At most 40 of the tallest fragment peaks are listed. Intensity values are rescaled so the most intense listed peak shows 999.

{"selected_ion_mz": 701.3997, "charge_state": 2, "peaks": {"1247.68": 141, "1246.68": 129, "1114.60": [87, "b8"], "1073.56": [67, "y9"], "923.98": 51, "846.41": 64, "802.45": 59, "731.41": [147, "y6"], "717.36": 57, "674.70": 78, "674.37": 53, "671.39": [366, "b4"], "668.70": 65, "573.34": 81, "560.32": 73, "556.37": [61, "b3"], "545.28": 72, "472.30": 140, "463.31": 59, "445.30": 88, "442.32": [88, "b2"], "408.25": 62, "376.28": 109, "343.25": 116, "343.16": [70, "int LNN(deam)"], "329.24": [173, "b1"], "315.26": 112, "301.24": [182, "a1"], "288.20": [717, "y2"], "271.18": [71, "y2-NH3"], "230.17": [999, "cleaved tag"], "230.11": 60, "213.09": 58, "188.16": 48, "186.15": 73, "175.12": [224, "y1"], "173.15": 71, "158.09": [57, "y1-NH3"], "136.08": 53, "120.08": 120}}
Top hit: (tmt)-VLNN(deam)ITNDLR
Chance of being right: 99%
Modifications: a TMT 6/10/11-plex tag on the N-terminus and deamidation on N4; Formula: C57[13C]4H105N16[15N]O20; Theoretical neutral mass: 1400.7826 Da; Matched intensity: 61%; Bond coverage: 6 of 9; Species: Mus musculus; Precursor neutral mass: 1400.785 Da; Residues the ladder does not order: I5-D8

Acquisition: Sample species: Mus musculus. Sample conditions: strain: C57BL/6J; material: pancreatic islets.